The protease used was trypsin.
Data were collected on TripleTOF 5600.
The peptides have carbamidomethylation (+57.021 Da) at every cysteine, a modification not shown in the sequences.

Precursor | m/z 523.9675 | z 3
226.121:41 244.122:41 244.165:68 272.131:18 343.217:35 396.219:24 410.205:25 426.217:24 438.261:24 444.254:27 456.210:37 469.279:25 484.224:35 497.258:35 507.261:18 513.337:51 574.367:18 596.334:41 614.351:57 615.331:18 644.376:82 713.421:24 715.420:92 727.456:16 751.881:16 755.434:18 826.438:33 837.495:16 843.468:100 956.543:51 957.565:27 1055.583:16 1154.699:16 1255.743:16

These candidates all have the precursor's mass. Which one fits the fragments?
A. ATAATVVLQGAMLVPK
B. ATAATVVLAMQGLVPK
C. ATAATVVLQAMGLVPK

C, that is, ATAATVVLQAMGLVPK. A count of matched b and y ions gives 7 for A, 7 for B and 9 for C.

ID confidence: almost certain
Ions assigned: y8 = 843.468; y7 = 715.420; y6 = 644.376; y2 = 244.165; b7 = 614.351; y5 = 513.337; y9 = 956.543; b3-H2O = 226.121; b7-H2O = 596.334; y8-NH3 = 826.438; b9-H2O = 837.495; y11 = 1154.699; y12 = 1255.743